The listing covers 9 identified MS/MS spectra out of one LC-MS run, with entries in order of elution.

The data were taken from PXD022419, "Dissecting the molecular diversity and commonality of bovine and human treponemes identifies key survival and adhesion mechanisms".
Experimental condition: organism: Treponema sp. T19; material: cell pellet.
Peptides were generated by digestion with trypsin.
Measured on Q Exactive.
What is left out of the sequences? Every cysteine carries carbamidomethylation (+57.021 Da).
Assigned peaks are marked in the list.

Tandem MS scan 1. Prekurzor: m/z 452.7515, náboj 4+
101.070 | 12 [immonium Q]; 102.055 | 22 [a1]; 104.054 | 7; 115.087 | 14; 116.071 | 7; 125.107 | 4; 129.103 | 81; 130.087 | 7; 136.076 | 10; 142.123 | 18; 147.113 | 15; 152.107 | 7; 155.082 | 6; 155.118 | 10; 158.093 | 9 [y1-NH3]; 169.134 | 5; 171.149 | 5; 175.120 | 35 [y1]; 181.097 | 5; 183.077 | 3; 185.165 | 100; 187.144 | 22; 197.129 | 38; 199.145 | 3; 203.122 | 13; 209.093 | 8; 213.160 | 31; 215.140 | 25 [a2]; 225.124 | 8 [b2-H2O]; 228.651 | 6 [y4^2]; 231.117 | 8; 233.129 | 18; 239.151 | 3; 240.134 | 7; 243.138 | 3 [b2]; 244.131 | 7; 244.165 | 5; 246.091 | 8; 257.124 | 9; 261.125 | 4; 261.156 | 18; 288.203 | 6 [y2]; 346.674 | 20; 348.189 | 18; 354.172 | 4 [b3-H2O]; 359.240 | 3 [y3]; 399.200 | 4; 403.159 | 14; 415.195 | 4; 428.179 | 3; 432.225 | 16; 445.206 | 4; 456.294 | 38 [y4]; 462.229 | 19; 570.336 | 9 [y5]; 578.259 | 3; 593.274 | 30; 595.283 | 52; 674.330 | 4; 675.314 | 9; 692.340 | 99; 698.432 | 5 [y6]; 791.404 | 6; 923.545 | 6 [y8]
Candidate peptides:
1) ELEAAQKDPQKNPALR: probable
Likely also present: IVVMNSNK (2+), giving 147.113 = y1; 213.160 = b2; 261.156 = y2; 348.189 = y3; 462.229 = y4; 593.274 = y5; 692.340 = y6; 791.404 = y7

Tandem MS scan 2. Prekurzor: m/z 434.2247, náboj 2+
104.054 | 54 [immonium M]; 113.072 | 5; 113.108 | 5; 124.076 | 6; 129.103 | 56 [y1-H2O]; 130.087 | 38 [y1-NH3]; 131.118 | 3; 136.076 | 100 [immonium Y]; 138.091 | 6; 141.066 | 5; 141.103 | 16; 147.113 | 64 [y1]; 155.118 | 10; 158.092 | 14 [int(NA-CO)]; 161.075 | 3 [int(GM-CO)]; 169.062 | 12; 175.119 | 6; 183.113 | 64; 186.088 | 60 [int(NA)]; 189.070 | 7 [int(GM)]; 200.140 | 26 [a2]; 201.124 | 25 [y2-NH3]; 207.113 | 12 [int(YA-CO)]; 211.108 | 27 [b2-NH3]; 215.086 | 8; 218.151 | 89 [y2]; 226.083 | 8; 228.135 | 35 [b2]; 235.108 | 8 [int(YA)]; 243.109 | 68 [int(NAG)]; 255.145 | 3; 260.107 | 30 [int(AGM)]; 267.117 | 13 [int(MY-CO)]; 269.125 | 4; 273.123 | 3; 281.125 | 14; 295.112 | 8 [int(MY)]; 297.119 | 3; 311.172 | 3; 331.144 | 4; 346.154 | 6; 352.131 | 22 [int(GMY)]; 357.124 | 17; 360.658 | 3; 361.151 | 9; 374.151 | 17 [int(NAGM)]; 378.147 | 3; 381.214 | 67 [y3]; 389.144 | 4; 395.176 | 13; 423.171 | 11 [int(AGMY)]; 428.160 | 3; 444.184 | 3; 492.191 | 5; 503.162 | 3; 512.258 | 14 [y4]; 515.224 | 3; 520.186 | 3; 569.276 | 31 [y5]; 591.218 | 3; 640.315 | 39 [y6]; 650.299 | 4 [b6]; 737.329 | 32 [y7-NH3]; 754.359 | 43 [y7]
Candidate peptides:
1) INAGMYAK: secure

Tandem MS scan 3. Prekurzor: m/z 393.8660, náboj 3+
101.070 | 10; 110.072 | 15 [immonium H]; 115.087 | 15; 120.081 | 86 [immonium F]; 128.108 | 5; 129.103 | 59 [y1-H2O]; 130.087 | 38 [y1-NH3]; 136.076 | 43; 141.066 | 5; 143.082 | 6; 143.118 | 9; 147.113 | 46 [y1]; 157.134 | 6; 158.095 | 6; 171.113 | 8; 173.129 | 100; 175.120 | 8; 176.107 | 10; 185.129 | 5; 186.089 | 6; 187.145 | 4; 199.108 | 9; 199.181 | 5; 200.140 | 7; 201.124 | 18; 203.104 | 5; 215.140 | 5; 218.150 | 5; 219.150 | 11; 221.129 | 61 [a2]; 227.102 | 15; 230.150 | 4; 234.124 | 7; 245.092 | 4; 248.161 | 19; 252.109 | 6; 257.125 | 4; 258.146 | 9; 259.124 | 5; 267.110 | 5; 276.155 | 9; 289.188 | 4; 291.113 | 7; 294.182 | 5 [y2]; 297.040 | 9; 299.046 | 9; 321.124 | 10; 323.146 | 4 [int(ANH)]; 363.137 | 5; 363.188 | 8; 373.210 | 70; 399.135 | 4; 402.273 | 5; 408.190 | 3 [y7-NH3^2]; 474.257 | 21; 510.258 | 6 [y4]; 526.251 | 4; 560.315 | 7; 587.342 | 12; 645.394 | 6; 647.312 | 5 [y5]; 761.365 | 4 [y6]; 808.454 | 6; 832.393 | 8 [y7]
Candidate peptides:
1) TFVANHESFK: probable
Likely also present: IAANYDKLAAK (3+), giving 185.129 = b2; 218.150 = y2; 289.188 = y3; 402.273 = y4; 645.394 = y6; 808.454 = y7

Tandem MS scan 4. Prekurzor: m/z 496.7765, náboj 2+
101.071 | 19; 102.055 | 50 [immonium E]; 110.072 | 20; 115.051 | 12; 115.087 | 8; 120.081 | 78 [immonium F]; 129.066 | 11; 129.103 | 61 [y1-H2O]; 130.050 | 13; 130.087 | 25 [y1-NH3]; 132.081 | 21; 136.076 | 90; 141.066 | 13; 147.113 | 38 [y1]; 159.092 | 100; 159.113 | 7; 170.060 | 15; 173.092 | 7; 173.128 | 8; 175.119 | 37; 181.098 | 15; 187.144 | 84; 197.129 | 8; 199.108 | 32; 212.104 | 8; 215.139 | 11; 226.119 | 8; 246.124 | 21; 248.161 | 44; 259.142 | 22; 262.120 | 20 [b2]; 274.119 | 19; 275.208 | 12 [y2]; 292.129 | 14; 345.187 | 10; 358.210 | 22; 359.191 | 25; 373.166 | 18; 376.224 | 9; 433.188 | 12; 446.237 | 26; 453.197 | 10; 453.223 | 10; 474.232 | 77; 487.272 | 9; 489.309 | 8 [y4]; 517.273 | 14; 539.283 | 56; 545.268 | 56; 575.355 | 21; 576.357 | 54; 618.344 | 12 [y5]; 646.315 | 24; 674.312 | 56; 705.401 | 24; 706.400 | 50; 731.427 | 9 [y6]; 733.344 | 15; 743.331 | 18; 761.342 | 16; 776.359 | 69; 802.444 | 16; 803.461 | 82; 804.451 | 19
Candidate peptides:
1) FNIEVDKK: probable
Likely also present: SRTEAESWYQTK (3+), giving 248.161 = y2; 345.187 = b3; 474.232 = b4; 539.283 = y4; 545.268 = b5; 674.312 = b6; 761.342 = b7

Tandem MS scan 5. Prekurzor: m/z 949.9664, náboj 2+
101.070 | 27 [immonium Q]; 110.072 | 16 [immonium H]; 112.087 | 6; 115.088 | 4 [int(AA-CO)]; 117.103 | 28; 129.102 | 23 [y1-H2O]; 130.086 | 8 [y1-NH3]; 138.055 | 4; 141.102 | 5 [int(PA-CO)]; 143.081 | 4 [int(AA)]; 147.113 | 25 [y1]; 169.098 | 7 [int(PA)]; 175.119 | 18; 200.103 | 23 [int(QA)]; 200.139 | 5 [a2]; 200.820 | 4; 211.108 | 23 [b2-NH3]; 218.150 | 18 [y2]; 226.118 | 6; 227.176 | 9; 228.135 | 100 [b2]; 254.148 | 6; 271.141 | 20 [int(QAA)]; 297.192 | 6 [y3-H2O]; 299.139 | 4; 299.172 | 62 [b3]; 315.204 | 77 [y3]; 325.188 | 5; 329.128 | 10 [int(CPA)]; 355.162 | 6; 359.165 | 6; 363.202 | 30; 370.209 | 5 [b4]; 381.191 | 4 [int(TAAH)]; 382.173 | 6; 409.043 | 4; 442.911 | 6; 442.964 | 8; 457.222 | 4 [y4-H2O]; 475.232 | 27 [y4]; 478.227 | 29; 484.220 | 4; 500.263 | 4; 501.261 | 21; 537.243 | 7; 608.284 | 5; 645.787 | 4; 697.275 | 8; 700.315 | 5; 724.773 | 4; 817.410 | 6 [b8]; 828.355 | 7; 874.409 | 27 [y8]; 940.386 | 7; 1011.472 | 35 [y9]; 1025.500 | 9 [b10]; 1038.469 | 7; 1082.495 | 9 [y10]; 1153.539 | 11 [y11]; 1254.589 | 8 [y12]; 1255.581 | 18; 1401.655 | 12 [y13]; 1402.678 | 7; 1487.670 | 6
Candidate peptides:
1) VQAAQFTAAHGDQVCPAK: secure

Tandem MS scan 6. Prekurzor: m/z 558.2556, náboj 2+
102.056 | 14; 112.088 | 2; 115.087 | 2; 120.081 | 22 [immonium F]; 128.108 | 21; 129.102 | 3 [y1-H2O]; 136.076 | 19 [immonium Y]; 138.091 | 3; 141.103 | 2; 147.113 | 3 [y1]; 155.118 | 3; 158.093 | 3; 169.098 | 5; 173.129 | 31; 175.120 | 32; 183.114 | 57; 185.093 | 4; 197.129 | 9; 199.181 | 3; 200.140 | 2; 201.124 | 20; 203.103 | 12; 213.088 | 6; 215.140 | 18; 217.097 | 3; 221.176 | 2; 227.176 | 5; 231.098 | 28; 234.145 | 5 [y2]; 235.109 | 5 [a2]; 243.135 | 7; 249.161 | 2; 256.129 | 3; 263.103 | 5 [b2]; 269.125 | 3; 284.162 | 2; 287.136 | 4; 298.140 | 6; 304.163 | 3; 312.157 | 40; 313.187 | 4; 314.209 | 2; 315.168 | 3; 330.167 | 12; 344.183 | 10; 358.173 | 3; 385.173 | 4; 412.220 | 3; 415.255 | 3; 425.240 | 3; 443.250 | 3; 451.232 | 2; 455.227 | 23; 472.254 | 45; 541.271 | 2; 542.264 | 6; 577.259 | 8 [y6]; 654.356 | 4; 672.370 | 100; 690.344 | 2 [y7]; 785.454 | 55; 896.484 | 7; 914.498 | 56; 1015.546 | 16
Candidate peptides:
1) FDYIGNGDSK: probable
Likely also present: VTEILSPAER (2+), giving 175.120 = y1; 201.124 = b2; 304.163 = y2; 330.167 = b3; 443.250 = b4; 472.254 = y4; 672.370 = y6; 785.454 = y7; 914.498 = y8; 1015.546 = y9

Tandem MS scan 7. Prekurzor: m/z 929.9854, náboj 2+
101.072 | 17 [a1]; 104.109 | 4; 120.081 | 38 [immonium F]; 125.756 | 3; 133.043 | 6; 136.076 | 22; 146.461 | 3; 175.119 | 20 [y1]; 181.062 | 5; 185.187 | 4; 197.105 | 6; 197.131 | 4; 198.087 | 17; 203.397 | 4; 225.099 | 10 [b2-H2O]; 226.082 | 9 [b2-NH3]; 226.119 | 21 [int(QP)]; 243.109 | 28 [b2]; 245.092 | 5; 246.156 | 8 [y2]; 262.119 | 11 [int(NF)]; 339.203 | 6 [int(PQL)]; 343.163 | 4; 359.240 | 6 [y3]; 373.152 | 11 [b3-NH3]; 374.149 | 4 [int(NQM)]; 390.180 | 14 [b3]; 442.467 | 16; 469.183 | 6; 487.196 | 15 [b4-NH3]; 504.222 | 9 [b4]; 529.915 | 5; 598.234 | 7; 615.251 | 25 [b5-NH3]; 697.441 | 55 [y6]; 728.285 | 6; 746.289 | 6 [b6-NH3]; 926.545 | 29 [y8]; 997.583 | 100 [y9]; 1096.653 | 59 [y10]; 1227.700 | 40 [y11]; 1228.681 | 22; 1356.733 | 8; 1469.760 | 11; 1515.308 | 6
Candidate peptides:
1) QNFNQMVATQPQLIAR: secure

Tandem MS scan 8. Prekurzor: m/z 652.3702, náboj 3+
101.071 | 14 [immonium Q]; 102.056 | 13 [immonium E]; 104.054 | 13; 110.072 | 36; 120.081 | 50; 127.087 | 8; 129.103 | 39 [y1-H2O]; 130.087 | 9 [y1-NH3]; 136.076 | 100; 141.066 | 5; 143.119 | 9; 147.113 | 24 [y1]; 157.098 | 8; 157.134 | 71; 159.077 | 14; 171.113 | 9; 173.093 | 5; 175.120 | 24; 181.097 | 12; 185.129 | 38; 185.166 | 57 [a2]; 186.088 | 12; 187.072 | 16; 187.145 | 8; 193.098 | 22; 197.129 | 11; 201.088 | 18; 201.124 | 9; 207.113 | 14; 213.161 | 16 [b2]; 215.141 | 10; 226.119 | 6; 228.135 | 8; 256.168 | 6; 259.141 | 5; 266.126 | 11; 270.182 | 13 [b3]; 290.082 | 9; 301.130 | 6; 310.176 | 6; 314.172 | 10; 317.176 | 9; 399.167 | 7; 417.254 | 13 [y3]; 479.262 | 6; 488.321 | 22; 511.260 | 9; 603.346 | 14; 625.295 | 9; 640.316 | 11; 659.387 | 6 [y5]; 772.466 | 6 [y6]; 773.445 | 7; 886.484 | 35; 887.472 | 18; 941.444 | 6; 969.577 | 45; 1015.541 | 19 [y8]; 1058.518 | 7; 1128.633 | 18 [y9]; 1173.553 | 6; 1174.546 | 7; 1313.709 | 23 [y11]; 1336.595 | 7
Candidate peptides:
1) VIGVSSVGQLNEIIENRK: secure

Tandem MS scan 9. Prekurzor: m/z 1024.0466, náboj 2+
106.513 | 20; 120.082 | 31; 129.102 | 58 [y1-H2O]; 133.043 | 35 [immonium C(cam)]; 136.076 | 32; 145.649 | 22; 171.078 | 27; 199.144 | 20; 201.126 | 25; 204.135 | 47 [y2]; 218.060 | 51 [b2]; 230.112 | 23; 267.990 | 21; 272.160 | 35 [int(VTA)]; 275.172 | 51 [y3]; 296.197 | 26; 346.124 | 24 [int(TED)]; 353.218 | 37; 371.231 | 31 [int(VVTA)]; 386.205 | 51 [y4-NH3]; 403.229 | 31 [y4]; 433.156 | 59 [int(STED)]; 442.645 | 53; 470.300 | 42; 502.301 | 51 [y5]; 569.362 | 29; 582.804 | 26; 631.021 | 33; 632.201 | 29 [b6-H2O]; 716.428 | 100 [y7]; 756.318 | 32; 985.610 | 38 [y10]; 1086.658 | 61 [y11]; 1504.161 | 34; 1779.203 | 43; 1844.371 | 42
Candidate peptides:
1) GCSTEDIVVTAVVTLVQAGK: probable